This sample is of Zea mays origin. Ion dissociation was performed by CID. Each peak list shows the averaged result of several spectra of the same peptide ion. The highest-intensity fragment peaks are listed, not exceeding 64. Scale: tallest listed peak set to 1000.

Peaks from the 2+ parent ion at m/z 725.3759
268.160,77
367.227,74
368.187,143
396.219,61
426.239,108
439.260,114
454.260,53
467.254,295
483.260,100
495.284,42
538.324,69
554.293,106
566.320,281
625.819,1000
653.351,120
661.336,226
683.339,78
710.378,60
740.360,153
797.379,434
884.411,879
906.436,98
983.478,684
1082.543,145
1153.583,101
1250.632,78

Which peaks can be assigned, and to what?
m/z 426.239: y4
m/z 483.260: y5
m/z 554.293: y6
m/z 683.339: y7
m/z 740.360: y8
m/z 797.379: y9
m/z 884.411: y10
m/z 983.478: y11
m/z 1082.543: y12
m/z 1153.583: y13
m/z 1250.632: y14
m/z 625.819: y14++
m/z 661.336: y15++
m/z 368.187: b5
m/z 467.254: b6
m/z 566.320: b7
m/z 653.351: b8
m/z 710.378: b9
m/z 439.260: a6
m/z 538.324: a7
m/z 268.160: internal PAV
m/z 367.227: internal PAVV
m/z 454.260: internal PAVVS

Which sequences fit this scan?
GAAPAVVSGGEAGPPGR (confidence 99%)

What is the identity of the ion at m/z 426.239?
The peak at m/z 426.239 is the ion y4, which here means the last 4 residues (PPGR), charge 1+.

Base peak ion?
m/z 625.819 represents y14++, namely the last 14 residues (PAVVSGGEAGPPGR), charge 2+.

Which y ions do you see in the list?
y4, y5, y6, y7, y8, y9, y10, y11, y12, y13, y14 and y15.

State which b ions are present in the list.
b5, b6, b7, b8 and b9.